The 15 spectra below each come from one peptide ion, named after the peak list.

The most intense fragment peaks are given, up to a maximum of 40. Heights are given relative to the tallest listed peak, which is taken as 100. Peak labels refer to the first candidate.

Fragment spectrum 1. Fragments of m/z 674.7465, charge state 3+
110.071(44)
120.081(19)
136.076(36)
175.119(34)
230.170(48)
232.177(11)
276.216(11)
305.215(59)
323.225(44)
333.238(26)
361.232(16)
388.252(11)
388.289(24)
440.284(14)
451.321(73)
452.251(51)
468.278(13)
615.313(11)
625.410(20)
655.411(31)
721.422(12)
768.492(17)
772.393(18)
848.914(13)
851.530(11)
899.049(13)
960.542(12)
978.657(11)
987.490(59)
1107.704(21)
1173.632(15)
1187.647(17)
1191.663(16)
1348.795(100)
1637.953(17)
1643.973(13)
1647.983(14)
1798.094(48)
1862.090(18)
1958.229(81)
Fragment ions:
451.321 y1 +K(tmtpro)
655.411 y3 +GF
768.492 y4 +I
978.657 b3 +(tmtpro)-QK(tmtpro)L
1107.704 b4 +E
851.530 y5-CH4SO
120.081 F immonium
305.215 whole tag
Call: (tmtpro)-QK(tmtpro)LEM(ox)IGFK(tmtpro) (firm, 99%)

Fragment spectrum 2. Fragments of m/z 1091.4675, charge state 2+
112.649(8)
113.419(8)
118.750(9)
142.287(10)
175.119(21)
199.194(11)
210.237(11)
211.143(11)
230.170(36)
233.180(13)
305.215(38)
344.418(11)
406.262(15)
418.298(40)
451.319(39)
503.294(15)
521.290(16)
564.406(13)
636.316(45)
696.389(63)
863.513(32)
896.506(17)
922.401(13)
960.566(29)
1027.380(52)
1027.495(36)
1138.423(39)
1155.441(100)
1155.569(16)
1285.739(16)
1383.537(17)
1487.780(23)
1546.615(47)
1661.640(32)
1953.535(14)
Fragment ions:
175.119 y1 +R
503.294 y4 +TIN
1027.380 y8
1155.441 y9 +Q
1546.615 y12 +YLD
1661.640 y13 +D
406.262 b1 +[+304.2071]-T
521.290 b2 +D
636.316 b3 +D
1027.495 b6 +YLD
1138.423 y9-NH3
305.215 whole tag
Call: [+304.2071]-TDDYLDQPC[+45.9877]C[+45.9877]ETINR (good, 90%)

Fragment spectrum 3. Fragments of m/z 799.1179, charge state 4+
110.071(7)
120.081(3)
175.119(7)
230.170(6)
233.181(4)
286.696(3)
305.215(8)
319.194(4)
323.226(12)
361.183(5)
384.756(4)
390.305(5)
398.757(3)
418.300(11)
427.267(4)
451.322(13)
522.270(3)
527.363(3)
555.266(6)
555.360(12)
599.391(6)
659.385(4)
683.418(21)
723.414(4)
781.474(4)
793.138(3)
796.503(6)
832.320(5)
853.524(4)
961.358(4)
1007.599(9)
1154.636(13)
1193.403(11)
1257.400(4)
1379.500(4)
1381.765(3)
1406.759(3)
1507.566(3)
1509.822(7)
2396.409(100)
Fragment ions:
175.119 y1 +R
361.183 y3 +GE
555.266 y5 +GH
832.320 y7 +C[+45.9877]Q
961.358 y8 +E
1257.400 y10 +C[+45.9877]M[+15.9949]
418.300 b1 +[+304.2071]-I
555.360 b2 +H
683.418 b3 +Q
796.503 b4 +I
398.757 b4 2+
853.524 b5 +G
427.267 b5 2+
1007.599 b7 +PG
1154.636 b8 +M[+15.9949]
1381.765 b10 +VQ
1509.822 b11 +Q
1193.403 y10-CH4SO
1379.500 y12-CH4SO
1507.566 y13-CH4SO
390.305 a1
527.363 a2
110.071 H immonium
305.215 whole tag
Call: [+304.2071]-IHQIGPGM[+15.9949]VQQIQSVC[+45.9877]M[+15.9949]EC[+45.9877]QGHGER (good, 90%)

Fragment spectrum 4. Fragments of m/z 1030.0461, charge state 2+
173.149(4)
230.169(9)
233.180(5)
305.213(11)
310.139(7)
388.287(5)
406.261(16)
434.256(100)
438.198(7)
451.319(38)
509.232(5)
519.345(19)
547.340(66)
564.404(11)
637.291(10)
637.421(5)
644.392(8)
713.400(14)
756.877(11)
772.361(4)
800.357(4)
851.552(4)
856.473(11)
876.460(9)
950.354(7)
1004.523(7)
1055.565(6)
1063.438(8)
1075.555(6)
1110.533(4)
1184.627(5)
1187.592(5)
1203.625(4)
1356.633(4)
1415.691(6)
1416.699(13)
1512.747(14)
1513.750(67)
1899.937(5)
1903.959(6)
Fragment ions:
451.319 y1 +K[+304.2071]
564.404 y2 +I
713.400 y3 +C[+45.9877]
876.460 y4 +Y
1004.523 y5 +Q
1075.555 y6 +A
1203.625 y7 +Q
1415.691 y9 +PD
1512.747 y10 +P
756.877 y10 2+
434.256 b1 +[+304.2071]-E
547.340 b2 +L
644.392 b3 +P
856.473 b5 +PD
1055.565 b7 +QA
406.261 a1
519.345 a2
310.139 internal PPD
438.198 internal PPDQ
509.232 internal PPDQA
637.291 internal PPDQAQ
305.213 whole tag
Call: [+304.2071]-ELPPDQAQYC[+45.9877]IK[+304.2071] (good, 90%)

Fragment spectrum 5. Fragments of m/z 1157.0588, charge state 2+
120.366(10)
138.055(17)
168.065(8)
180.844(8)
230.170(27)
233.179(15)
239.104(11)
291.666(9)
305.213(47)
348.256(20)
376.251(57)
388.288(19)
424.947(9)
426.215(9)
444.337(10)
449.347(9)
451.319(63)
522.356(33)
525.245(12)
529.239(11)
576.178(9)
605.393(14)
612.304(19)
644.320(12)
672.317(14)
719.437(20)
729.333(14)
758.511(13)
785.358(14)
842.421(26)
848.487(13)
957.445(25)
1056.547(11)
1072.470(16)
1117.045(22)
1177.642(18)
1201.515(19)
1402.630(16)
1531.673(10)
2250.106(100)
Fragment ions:
451.319 y1 +K[+304.2071]
522.356 y2 +A
376.251 b1 +[+304.2071]-A
525.245 b2 +C[+45.9877]
672.317 b3 +F
729.333 b4 +G
842.421 b5 +L
957.445 b6 +D
1072.470 b7 +D
1201.515 b8 +E
605.393 y3-CH4SO
719.437 y4-CH4SO
1177.642 y8-CH4SO
348.256 a1
644.320 a3
305.213 whole tag
Call: [+304.2071]-AC[+45.9877]FGLDDESLENM[+15.9949]AK[+304.2071] (good, 90%)

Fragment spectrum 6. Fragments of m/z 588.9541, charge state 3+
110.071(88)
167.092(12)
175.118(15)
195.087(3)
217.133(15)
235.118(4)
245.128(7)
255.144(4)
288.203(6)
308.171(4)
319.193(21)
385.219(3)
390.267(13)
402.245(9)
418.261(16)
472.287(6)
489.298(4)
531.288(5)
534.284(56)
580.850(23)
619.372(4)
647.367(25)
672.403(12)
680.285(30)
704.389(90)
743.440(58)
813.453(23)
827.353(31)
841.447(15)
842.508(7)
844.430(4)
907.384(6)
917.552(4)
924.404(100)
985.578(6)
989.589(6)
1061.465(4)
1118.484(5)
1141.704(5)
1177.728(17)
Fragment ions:
175.118 y1 +R
288.203 y2 +L
402.245 y3 +N
531.288 y4 +E
680.285 y5 +C[+45.9877]
827.353 y6 +F
924.404 y7 +P
1061.465 y8 +H
1118.484 y9 +G
534.284 b2 +[+304.2071]-ND
647.367 b3 +L
704.389 b4 +G
841.447 b5 +H
385.219 y3-NH3
907.384 y7-NH3
619.372 a3
813.453 a5
167.092 internal GH-CO
195.087 internal GH
217.133 internal PF-CO
235.118 internal HP
245.128 internal PF
308.171 internal LGH
110.071 H immonium
Call: [+304.2071]-NDLGHPFC[+45.9877]ENLR (good, 90%)

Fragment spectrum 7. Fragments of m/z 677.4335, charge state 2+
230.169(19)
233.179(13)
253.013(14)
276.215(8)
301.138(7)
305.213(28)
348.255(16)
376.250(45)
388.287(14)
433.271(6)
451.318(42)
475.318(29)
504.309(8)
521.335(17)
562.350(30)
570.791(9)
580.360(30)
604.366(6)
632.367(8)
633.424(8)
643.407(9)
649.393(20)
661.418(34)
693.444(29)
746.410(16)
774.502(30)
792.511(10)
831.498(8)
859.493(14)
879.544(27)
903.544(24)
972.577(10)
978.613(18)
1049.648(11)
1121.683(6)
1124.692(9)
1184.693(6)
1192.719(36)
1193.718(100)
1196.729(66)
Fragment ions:
451.318 y1 +K(tmtpro)
580.360 y2 +E
693.444 y3 +I
792.511 y4 +V
879.544 y5 +S
978.613 y6 +V
376.250 b1 +(tmtpro)-A
475.318 b2 +V
562.350 b3 +S
661.418 b4 +V
774.502 b5 +I
903.544 b6 +E
643.407 b4-H2O
348.255 a1
633.424 a4
305.213 whole tag
Call: (tmtpro)-AVSVIEK(tmtpro) (firm, 99%)

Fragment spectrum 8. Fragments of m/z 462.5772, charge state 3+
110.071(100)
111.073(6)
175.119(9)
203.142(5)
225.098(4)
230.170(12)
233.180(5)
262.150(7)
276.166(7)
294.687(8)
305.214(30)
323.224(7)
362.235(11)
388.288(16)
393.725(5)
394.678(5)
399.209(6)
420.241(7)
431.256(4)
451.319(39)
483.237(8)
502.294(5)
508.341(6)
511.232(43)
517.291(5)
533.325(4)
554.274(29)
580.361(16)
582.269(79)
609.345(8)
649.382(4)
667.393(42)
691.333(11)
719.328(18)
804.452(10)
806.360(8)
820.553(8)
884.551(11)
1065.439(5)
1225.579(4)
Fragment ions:
451.319 y1 +K[+304.2071]
580.361 y2 +E
667.393 y3 +S
804.452 y4 +H
362.235 b1 +[+304.2071]-G
511.232 b2 +C[+45.9877]
582.269 b3 +A
719.328 b4 +H
806.360 b5 +S
649.382 y3-H2O
393.725 y4-H2O 2+
394.678 b5-H2O 2+
483.237 a2
554.274 a3
691.333 a4
225.098 internal HS
110.071 H immonium
305.214 whole tag
111.073 H immonium isotope
Call: [+304.2071]-GC[+45.9877]AHSEK[+304.2071] (good, 90%)

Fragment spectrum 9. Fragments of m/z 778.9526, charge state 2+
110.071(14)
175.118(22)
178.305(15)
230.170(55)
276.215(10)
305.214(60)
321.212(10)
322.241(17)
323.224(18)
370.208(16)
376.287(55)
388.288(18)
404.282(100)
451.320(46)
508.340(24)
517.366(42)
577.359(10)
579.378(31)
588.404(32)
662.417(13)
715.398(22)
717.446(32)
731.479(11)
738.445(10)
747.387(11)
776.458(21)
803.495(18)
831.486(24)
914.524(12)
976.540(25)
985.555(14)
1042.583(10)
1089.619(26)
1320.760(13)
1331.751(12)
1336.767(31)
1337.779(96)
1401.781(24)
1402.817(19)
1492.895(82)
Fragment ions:
451.320 y1 +K(tmtpro)
508.340 y2 +G
579.378 y3 +A
404.282 b1 +(tmtpro)-V
517.366 b2 +I
588.404 b3 +A
717.446 b4 +E
831.486 b5 +N
662.417 y4-CH4SO
776.458 y5-CH4SO
976.540 y7-CH4SO
1089.619 y8-CH4SO
914.524 b6-CH4SO
1042.583 b8-CH4SO
376.287 a1
803.495 a5
305.214 whole tag
Call: (tmtpro)-VIAENM(ox)AGK(tmtpro) (firm, 99%)

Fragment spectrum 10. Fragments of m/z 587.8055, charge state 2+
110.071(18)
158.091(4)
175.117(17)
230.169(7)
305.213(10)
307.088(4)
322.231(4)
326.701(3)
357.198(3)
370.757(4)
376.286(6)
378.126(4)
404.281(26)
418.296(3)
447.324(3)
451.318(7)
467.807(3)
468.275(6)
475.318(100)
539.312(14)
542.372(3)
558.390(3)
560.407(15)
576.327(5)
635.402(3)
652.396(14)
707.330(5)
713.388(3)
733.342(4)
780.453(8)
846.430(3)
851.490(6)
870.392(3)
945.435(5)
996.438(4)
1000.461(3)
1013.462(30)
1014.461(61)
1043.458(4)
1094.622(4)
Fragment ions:
175.117 y1 +R
707.330 y6
468.275 b1 +[+304.2071]-Y
539.312 b2 +A
652.396 b3 +L
780.453 b4 +Q
851.490 b5 +A
158.091 y1-NH3
307.088 y2-NH3
378.126 y3-NH3
305.213 whole tag
Call: [+304.2071]-YALQAC[+45.9877]R (good, 90%)

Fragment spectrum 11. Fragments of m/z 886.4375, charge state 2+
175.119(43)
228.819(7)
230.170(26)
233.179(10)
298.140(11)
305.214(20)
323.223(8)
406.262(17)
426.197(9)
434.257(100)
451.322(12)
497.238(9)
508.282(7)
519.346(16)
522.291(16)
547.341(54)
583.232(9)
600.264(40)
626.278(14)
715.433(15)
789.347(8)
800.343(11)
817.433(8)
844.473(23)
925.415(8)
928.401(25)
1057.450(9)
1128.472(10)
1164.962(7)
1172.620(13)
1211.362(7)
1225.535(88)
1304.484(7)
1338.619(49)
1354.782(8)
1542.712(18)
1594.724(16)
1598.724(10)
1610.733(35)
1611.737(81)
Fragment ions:
175.119 y1 +R
600.264 y4 +YC[+45.9877]I
800.343 y6 +AE
928.401 y7 +Q
1057.450 y8 +E
1128.472 y9 +A
1225.535 y10 +P
1338.619 y11 +L
434.257 b1 +[+304.2071]-E
547.341 b2 +L
715.433 b4 +PA
844.473 b5 +E
1172.620 b8 +QAE
583.232 y4-NH3
406.262 a1
519.346 a2
298.140 internal PAE
426.197 internal PAEQ
497.238 internal PAEQA
626.278 internal PAEQAE
305.214 whole tag
Call: [+304.2071]-ELPAEQAEYC[+45.9877]IR (good, 90%)

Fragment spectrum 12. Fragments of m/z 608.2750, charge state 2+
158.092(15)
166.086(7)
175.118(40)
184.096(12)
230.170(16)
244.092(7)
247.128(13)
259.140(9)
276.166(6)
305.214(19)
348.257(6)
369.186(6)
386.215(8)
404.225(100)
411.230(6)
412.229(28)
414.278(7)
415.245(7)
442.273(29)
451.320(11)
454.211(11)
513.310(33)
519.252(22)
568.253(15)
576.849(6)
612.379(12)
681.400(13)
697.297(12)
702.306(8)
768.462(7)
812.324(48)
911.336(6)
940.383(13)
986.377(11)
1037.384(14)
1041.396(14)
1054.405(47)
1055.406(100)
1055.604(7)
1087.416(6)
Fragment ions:
175.118 y1 +R
276.166 y2 +T
404.225 y3 +Q
519.252 y4 +D
454.211 b1 +[+304.2071]-C[+45.9877]
568.253 b2 +N
697.297 b3 +E
812.324 b4 +D
940.383 b5 +Q
158.092 y1-NH3
259.140 y2-NH3
386.215 y3-H2O
305.214 whole tag
Call: [+304.2071]-C[+45.9877]NEDQTR (good, 90%)

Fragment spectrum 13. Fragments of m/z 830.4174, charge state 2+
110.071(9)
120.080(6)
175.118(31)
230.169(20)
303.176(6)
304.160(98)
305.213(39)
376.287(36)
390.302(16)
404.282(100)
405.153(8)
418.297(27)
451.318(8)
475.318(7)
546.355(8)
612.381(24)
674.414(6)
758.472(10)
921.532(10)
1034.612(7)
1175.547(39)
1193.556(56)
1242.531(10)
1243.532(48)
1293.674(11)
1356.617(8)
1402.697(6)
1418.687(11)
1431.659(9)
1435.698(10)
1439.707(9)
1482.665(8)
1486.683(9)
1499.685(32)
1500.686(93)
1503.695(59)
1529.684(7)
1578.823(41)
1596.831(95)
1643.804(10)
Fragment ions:
175.118 y1 +R
1242.531 y12
418.297 b1 +[+304.2071]-I
475.318 b2 +G
546.355 b3 +A
674.414 b4 +Q
390.302 a1
120.080 F immonium
305.213 whole tag
Call: [+304.2071]-IGAQSGLGC[+45.9877]NSFR (good, 90%)

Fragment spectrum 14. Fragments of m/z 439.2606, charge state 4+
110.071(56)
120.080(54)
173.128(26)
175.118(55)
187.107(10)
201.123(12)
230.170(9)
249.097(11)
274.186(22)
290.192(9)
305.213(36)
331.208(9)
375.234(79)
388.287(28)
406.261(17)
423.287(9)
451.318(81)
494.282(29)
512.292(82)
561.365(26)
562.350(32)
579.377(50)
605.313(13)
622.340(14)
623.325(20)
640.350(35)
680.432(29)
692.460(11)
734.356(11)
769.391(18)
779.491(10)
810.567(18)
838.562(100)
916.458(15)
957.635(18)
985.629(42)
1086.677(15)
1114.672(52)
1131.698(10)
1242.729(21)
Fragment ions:
175.118 y1 +R
274.186 y2 +V
375.234 y3 +T
512.292 y4 +H
640.350 y5 +Q
769.391 y6 +E
916.458 y7 +F
406.261 b1 +(tmtpro)-T
838.562 b2 +K(tmtpro)
985.629 b3 +F
1114.672 b4 +E
1242.729 b5 +Q
494.282 b7 3+ +HT
622.340 y5-H2O
623.325 y5-NH3
810.567 a2
957.635 a3
1086.677 a4
173.128 internal TV-CO
201.123 internal TV
110.071 H immonium
120.080 F immonium
305.213 whole tag
Call: (tmtpro)-TK(tmtpro)FEQHTVR (firm, 99%)

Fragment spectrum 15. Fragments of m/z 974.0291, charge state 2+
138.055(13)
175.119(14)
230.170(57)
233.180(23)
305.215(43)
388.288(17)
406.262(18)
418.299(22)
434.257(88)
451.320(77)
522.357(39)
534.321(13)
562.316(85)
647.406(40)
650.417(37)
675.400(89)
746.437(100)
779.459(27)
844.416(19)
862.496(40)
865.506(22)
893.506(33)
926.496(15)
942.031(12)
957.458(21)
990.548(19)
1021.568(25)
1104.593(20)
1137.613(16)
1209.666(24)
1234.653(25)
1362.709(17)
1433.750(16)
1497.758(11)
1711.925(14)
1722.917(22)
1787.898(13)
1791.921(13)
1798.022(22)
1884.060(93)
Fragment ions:
451.320 y1 +K(tmtpro)
522.357 y2 +A
650.417 y3 +Q
779.459 y4 +E
926.496 y5 +M(ox)
434.257 b1 +(tmtpro)-E
562.316 b2 +Q
675.400 b3 +L
746.437 b4 +A
893.506 b5 +F
1021.568 b6 +Q
862.496 y5-CH4SO
406.262 a1
534.321 a2
647.406 a3
865.506 a5
942.031 p-CH4SO 2+
305.215 whole tag
Call: (tmtpro)-EQLAFQM(ox)EQAK(tmtpro) (firm, 99%)

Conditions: Source organism: Mus musculus. Digestion of the proteins employed trypsin. Spectra from Orbitrap Fusion Lumos.